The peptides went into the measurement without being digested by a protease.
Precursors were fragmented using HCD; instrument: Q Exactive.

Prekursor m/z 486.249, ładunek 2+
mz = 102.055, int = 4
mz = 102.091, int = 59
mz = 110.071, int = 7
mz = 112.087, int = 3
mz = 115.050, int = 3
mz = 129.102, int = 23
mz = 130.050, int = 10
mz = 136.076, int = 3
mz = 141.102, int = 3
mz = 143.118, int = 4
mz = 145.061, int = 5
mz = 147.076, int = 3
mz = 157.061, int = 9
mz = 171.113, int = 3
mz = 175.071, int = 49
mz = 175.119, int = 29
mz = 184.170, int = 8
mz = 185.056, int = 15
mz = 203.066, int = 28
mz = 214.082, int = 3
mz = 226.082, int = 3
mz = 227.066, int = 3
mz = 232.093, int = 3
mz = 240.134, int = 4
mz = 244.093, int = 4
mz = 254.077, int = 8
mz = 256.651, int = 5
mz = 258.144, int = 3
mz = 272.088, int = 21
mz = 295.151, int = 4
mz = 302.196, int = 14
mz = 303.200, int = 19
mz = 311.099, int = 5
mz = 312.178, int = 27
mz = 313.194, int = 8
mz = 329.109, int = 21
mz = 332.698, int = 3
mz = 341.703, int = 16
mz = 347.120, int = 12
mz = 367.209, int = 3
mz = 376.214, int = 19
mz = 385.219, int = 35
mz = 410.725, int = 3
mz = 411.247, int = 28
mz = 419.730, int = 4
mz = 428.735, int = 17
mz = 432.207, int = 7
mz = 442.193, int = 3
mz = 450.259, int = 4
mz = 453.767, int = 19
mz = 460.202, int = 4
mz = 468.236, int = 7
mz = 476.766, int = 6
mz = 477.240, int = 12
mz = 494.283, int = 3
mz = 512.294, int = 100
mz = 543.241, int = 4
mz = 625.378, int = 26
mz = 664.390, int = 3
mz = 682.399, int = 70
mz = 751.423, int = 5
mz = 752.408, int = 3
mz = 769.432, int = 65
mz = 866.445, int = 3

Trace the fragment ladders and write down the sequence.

For the precursor at m/z 486.249 in charge state 2+, the neutral mass is 970.483 Da.

y-ion series, C-terminus onward, starting at 19.018 (water plus a proton):
y1 175.119: +156.101 = R
y2 312.178: +137.059 = H
y3 411.247: +99.069 = V
y4 512.294: +101.047 = T
y5 625.378: +113.084 = L/I
y6 682.399: +57.021 = G
y7 769.432: +87.033 = S
Subtract the last y ion from the whole peptide (MH+): 202.06 = tentatively A + M, or C + V, or D + S, order unknown

With a proton (1.007) as the starting point, the b ladder from the N-terminus reads:
b2 203.066: +202.059 = tentatively A + M, or C + V, or D + S, order unknown
b4 347.120: +144.054 = tentatively G + S, order unknown
b5 460.202: +113.082 = L/I

That gives [202.059 Da]SGLTVHR; these steps do not settle the rest. Leu and Ile weigh the same, so both are written L.

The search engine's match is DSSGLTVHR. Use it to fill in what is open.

DS weighs 202.059, for the gap of 202.059.
The peptide's calculated mass is 970.483 Da.

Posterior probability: 99%
What each peak is: 110.071 immonium H | 112.087 immonium R-NH3 | 143.118 int(GL-CO) | 145.061 int(SG) | 171.113 int(GL) | 175.071 a2 | 175.119 y1 | 185.056 b2-H2O | 203.066 b2 | 214.082 int(SSG-H2O) | 232.093 int(SSG) | 240.134 int(SGL-H2O) | 256.651 y4(2+) | 258.144 int(SGL) | 272.088 b3-H2O | 295.151 y2-NH3 | 312.178 y2 | 313.194 y5(2+) | 329.109 b4-H2O | 332.698 y6-H2O(2+) | 341.703 y6(2+) | 347.120 b4 | 376.214 y7-H2O(2+) | 385.219 y7(2+) | 411.247 y3 | 419.730 y8-H2O(2+) | 428.735 y8(2+) | 432.207 a5 | 442.193 b5-H2O | 460.202 b5 | 477.240 parent-H2O(2+) | 494.283 y4-H2O | 512.294 y4 | 543.241 b6-H2O | 625.378 y5 | 664.390 y6-H2O | 682.399 y6 | 751.423 y7-H2O | 752.408 y7-NH3 | 769.432 y7